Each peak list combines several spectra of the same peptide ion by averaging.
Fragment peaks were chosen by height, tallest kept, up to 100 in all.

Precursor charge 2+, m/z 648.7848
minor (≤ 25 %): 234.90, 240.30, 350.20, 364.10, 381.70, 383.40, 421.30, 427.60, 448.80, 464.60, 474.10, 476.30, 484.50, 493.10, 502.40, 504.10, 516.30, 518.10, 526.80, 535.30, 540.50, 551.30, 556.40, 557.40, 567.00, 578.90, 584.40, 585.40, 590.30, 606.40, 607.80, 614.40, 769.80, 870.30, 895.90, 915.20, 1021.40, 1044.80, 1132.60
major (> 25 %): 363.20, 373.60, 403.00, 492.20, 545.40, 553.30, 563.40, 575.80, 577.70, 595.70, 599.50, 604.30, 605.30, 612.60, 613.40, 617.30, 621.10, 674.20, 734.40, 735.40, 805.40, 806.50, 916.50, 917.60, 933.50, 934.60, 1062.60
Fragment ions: 363.20 = y3+, 605.30 = y5+, 734.40 = y6+, 805.40 = y7+, 933.50 = y8+, 1062.60 = y9+, 563.40 = b5+, 1021.40 = b9+, 535.30 = a5+, 492.20 = b4+ or y4+, 916.50 = y8-NH3+ or b8-H2O+, 606.40 = y5+ M+1, 735.40 = y6+ M+1, 806.50 = y7+ M+1
Matches:
1) M(ox)SEQAELESEK, 0.99
Modifications: oxidation on M1 | Theoretical neutral mass: 1295.5551 Da | Cleavages seen: 7 of 10 | Protein: Ubiquitin thioesterase otu2 (otu2, Q9UUK3) | Protein positions: 130-140 | Taxon: Schizosaccharomyces pombe

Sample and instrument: This sample is of Schizosaccharomyces pombe origin. Fragmentation used: CID. MS2 resolution: low (0.5 m/z tolerance).